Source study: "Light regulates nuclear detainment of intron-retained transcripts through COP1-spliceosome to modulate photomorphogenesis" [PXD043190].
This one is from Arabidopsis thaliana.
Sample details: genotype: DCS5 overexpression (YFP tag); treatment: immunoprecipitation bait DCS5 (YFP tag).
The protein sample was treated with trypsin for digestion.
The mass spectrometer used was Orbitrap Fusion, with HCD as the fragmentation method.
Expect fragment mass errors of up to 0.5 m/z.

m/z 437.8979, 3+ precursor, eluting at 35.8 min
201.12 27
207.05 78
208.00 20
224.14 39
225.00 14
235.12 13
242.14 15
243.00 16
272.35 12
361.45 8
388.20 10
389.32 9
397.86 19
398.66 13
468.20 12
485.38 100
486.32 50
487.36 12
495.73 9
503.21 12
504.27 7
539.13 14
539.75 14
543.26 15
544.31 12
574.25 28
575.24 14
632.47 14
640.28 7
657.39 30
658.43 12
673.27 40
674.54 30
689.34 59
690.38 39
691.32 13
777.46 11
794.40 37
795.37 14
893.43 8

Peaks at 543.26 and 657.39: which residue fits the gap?
Here the gap is 114.13, a match for asparagine (N) with its residue mass of 114.04.

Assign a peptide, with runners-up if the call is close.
{"SFSPVHNGPLTR": "high, 99%"}

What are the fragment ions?
y4+ at 486.32 | y5+ at 543.26 | y5++ at 272.35 | y6+ at 657.39 | y7+ at 794.40 | y7++ at 397.86 | y8+ at 893.43 | y9++ at 495.73 | y10++ at 539.75 | b2+ at 235.12 | y6-NH3+ at 640.28 | a2+ at 207.05 | y4+ M+1 at 487.36 | y6+ M+1 at 658.43 | y7+ M+1 at 795.37

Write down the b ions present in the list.
b2.

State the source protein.
SWI/SNF complex subunit SWI3D (SWI3D, Q8VY05), residues 68 to 79; it is shared, with other genes numbering 2.